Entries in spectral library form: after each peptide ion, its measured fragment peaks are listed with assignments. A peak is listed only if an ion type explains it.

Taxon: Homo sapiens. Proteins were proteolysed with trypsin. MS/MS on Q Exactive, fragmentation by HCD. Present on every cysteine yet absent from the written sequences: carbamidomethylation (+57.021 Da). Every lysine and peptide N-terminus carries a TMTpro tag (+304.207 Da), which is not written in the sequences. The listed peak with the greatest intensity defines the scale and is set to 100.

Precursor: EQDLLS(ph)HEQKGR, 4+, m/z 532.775
110.070 / 22 (imm. H), 305.210 / 33 (cleaved tag), 396.749 / 14 (y4^2), 406.258 / 20 (a1), 434.251 / 58 (b1), 461.270 / 14 (y5^2),
529.799 / 37 (y6^2), 562.310 / 25 (b2), 564.309 / 19 (y7-H3PO4^2), 620.850 / 26 (y8-H3PO4^2), 677.335 / 100 (b3), 677.391 / 18 (y9-H3PO4^2)
P(correct): 0.99